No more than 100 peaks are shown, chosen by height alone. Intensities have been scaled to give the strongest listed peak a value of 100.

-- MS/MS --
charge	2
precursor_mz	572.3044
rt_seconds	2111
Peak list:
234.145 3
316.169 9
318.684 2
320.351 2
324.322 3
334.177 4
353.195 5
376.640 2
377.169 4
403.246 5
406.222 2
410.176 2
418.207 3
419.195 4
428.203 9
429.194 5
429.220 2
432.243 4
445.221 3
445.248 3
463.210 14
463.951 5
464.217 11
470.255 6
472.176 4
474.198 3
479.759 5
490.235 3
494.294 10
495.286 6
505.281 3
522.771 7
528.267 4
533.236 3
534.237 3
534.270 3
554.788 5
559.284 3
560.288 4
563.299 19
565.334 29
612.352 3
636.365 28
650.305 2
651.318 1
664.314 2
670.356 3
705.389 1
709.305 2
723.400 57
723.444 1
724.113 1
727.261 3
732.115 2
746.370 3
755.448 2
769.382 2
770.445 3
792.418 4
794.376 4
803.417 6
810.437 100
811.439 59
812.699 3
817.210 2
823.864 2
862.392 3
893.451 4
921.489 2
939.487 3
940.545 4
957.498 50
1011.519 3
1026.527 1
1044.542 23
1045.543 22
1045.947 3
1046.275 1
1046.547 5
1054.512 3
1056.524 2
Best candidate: VSFSSAAFLSK, 0.99
Modified residues: none | Precursor mass error: -2.6 ppm | Matched intensity: 69% | Cleavages seen: 8 of 10 | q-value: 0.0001 | Observed mass: 1142.594 Da
Labelled peaks: 234.145 (y2+), 316.169 (b3-H2O+), 318.684 (y6++), 334.177 (b3+), 353.195 (y7-H2O++), 470.255 (y9-H2O++), 490.235 (b5-H2O+), 494.294 (y4+), 522.771 (y10++), 563.299 (precursor-H2O++), 565.334 (y5+), 636.365 (y6+), 650.305 (b7+), 705.389 (y7-H2O+), 723.400 (y7+), 792.418 (y8-H2O+), 810.437 (y8+), 811.439 (y8+ M+1), 939.487 (y9-H2O+), 957.498 (y9+), 1026.527 (y10-H2O+), 1044.542 (y10+), 1045.543 (y10+ M+1), 1046.547 (y10+ M+2)

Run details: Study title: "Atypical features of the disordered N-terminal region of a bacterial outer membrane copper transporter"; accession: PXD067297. The origin of the sample is Caulobacter vibrioides NA1000. Protease for the digest: trypsin. Instrument for these spectra: timsTOF Pro.